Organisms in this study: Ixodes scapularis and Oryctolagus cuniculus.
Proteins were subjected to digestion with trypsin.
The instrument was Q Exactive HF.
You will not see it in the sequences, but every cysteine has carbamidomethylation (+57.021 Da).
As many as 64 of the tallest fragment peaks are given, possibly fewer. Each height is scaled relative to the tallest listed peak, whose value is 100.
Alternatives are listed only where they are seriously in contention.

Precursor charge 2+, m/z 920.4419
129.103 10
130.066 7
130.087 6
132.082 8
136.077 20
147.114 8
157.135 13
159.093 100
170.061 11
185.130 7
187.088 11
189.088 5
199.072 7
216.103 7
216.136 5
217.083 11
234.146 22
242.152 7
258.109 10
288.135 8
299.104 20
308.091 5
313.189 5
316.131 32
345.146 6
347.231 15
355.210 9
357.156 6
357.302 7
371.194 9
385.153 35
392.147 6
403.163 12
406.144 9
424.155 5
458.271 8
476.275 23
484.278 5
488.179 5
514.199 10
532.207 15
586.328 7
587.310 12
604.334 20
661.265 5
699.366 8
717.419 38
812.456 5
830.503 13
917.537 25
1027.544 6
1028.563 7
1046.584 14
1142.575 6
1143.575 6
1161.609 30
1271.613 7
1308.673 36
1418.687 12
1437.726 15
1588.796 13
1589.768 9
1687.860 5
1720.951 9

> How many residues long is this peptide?
15 residues in total.

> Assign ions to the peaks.
147.114	y1
234.146	y2
347.231	y3
476.275	y4
604.334	y5
717.419	y6
830.503	y7
917.537	y8
1046.584	y9
1161.609	y10
1308.673	y11
1437.726	y12
217.083	b2
403.163	b3
532.207	b4
129.103	y1-H2O
130.087	y1-NH3
216.136	y2-H2O
586.328	y5-H2O
587.310	y5-NH3
1028.563	y9-H2O
199.072	b2-H2O
385.153	b3-H2O
514.199	b4-H2O
661.265	b5-H2O
189.088	a2
242.152	internal LQ
258.109	internal QE
288.135	internal TW
316.131	internal WE
371.194	internal LQE
392.147	internal EFD
484.278	internal ILQE
159.093	Imm-W

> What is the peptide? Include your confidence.
DTWEFDESILQELSK
Est. probability: 99%
Could also be: n/a

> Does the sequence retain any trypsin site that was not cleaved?
Missed cleavages: none.